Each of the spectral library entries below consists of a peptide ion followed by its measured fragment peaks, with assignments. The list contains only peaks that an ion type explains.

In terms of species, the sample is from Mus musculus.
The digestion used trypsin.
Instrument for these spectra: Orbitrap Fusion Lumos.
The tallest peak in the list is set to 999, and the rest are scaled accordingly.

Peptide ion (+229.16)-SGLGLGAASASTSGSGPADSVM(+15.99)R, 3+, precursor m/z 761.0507
141.066 33 int. AS-H2O
141.103 26 int. PA-CO
143.082 39 int. AA
145.061 28 int. SG
155.082 38 int. GP
158.093 28 y1-NH3
159.077 101 int. AS
161.092 29 int. ST-CO
169.098 24 int. PA
171.077 112 int. ST-H2O
175.119 159 y1
189.087 28 int. ST
212.103 110 int. AAS-H2O
224.103 30 int. SGP-H2O
226.119 23 int. GPA
228.098 68 int. SAS-H2O
230.114 22 int. AAS
230.171 236 whole tag
242.114 25 int. SGP
246.109 26 int. SAS
258.157 45 y2-CH4SO
284.125 67 int. PAD
317.203 39 b1
341.146 38 int. GPAD
357.225 24 y3-CH4SO
371.157 23 int. PADS
374.225 61 b2
396.190 47 y7 2+
444.257 396 y4-CH4SO
459.314 68 a3
487.309 163 b3
508.256 104 y4
544.330 590 b4
559.284 90 y5-CH4SO
623.283 59 y5
629.420 123 a5
630.322 50 y6-CH4SO
657.414 331 b5
694.320 42 y6
714.436 999 b6
727.375 219 y7-CH4SO
757.478 121 a7
784.396 239 y8-CH4SO
785.473 579 b7
791.373 72 y7
828.516 41 a8
848.394 69 y8
856.510 251 b8
871.428 134 y9-CH4SO
915.547 40 a9
925.531 164 b9-H2O
928.449 253 y10-CH4SO
935.426 24 y9
943.542 140 b9
986.583 27 a10
992.448 38 y10
996.569 42 b10-H2O
1014.579 60 b10
1015.481 217 y11-CH4SO
1079.479 37 y11
1083.600 40 b11-H2O
1101.612 28 b11
1116.529 87 y12-CH4SO
1203.561 104 y13-CH4SO
Probability: 0.99

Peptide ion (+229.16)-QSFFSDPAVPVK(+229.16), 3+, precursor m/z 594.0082
120.081 434 immonium F
230.171 999 whole tag
286.703 171 y3 2+
330.234 52 a1
358.230 182 b1
376.277 935 y1
445.262 156 b2
475.345 266 y2
564.334 70 a3
572.398 669 y3
592.331 256 b3
671.468 53 y4
739.399 102 b4
826.434 62 b5
941.458 509 b6
1109.545 86 b8
Probability: 0.99

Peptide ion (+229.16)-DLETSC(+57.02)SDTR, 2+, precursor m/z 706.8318
133.043 48 immonium C(cam)
157.109 17 y1-H2O
158.093 79 y1-NH3
171.077 10 int. TS-H2O
175.119 202 y1
189.088 17 int. TS
230.171 144 whole tag
243.135 12 int. LE
248.070 29 int. SC(+57.02)
258.157 44 y2-H2O
259.141 87 y2-NH3
276.167 999 y2
345.086 11 int. C(+57.02)SD-H2O
345.198 298 b1
363.097 18 int. C(+57.02)SD
374.168 16 y3-NH3
391.194 16 y3
430.287 54 a2
458.282 110 b2
478.227 12 y4
559.330 50 a3
587.324 210 b3
638.258 14 y5
660.378 27 a4
670.362 35 b4-H2O
688.372 102 b4
697.826 30 precursor-H2O 2+
725.288 21 y6
747.409 32 a5
757.394 54 b5-H2O
775.404 63 b5
826.336 65 y7
907.440 36 a6
917.424 11 b6-H2O
935.434 25 b6
955.377 36 y8
994.475 18 a7
1022.466 20 b7
1050.452 19 y9-H2O
1068.462 137 y9
1119.479 23 b8-H2O
1137.493 160 b8
Probability: 0.99

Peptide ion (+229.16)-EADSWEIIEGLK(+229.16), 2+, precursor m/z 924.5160
230.171 999 whole tag
331.219 116 a1
359.213 154 b1
376.277 458 y1
430.250 79 b2
545.277 282 b3
546.381 109 y3
632.311 145 b4
788.510 84 y5
818.389 109 b5
901.590 73 y6
947.431 386 b6
1060.513 108 b7
Probability: 0.99